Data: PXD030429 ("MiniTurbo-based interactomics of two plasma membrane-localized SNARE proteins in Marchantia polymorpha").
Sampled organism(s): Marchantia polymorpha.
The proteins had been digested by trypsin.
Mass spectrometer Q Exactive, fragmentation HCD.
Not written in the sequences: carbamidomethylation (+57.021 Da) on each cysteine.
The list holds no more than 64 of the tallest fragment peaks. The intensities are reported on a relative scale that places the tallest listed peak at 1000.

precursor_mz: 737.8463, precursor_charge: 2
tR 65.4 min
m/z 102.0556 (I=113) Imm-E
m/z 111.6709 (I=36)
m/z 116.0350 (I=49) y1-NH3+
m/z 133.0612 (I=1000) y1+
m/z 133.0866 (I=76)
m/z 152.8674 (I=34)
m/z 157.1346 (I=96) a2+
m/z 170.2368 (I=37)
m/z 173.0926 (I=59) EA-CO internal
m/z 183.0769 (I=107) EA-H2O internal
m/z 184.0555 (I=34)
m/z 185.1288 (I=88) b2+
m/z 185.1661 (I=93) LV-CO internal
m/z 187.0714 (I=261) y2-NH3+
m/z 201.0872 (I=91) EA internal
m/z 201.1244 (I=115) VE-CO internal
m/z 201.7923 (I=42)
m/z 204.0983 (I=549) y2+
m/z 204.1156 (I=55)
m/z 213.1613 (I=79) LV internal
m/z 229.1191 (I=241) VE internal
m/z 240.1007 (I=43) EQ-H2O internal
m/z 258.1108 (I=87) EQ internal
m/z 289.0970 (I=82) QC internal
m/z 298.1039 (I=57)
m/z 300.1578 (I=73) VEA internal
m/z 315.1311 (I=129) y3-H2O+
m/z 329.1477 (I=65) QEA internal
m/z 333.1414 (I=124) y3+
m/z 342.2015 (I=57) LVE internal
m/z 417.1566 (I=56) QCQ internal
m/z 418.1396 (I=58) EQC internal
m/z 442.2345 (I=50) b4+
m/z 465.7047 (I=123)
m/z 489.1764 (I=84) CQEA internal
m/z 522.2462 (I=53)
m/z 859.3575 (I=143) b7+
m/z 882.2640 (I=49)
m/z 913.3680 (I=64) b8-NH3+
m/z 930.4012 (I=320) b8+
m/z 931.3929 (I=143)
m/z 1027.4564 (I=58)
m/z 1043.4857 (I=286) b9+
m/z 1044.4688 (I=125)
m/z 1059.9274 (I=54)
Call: ALEQCQEALVEAN - very high, 99%
Mods: only the fixed ones
Theoretical neutral mass: 1473.6770 Da
Matched intensity: 83%
Bonds covered: 8 of 12
Taxon: Marchantia polymorpha
Measured neutral mass: 1473.678 Da